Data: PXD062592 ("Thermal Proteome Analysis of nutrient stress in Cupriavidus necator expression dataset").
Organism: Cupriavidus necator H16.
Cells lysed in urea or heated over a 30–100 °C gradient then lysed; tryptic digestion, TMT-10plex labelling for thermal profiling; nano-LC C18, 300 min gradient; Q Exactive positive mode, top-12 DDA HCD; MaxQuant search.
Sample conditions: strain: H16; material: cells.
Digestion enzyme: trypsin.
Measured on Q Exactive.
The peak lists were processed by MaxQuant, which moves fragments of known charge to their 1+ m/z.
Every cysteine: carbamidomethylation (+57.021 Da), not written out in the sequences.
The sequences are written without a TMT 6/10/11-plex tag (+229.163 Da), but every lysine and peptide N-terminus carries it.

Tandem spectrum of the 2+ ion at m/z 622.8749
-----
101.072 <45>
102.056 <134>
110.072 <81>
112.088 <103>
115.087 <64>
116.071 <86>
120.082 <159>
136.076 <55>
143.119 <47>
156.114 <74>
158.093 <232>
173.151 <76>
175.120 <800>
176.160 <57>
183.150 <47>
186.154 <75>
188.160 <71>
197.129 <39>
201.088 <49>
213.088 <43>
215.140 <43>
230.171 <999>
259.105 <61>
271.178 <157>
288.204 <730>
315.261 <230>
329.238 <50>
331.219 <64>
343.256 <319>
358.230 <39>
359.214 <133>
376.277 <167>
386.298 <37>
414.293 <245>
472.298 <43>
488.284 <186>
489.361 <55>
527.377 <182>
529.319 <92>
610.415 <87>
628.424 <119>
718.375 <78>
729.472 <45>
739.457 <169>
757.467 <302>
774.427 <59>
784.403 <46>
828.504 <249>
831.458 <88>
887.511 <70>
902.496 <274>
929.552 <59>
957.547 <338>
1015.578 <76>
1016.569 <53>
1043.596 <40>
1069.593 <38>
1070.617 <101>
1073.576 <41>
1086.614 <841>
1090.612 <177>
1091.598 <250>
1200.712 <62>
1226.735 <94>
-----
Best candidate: LALTEAELR
Match confidence: 0.99
Modifications: only the fixed ones
Elemental formula: C52[13C]4H98N13[15N]O17
Calculated mass: 1243.7339 Da
Cleavages seen: 8 of 8
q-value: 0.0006
Taxon: Cupriavidus necator
Measured neutral mass: 1243.735 Da
Matched peaks:
-----
101.072 <45> ?
102.056 <134> Imm-E
110.072 <81> ?
112.088 <103> Imm-R-NH3
115.087 <64> ?
116.071 <86> ?
120.082 <159> ?
136.076 <55> ?
143.119 <47> ?
156.114 <74> ?
158.093 <232> y1-NH3
173.151 <76> ?
175.120 <800> y1
176.160 <57> ?
183.150 <47> ?
186.154 <75> ?
188.160 <71> ?
197.129 <39> LT-H2O internal
201.088 <49> EA internal
213.088 <43> ?
215.140 <43> LT internal
230.171 <999> whole tag
259.105 <61> ?
271.178 <157> y2-NH3
288.204 <730> y2
315.261 <230> a1
329.238 <50> ?
331.219 <64> ?
343.256 <319> b1
358.230 <39> ?
359.214 <133> ?
376.277 <167> ?
386.298 <37> a2
414.293 <245> b2
472.298 <43> ?
488.284 <186> y4
489.361 <55> ?
527.377 <182> b3
529.319 <92> ?
610.415 <87> b4-H2O
628.424 <119> b4
718.375 <78> y6
729.472 <45> a5
739.457 <169> b5-H2O
757.467 <302> b5
774.427 <59> ?
784.403 <46> ?
828.504 <249> b6
831.458 <88> y7
887.511 <70> ?
902.496 <274> y8
929.552 <59> a7
957.547 <338> b7
1015.578 <76> ?
1016.569 <53> ?
1043.596 <40> ?
1069.593 <38> ?
1070.617 <101> ?
1073.576 <41> ?
1086.614 <841> ?
1090.612 <177> ?
1091.598 <250> ?
1200.712 <62> ?
1226.735 <94> ?
-----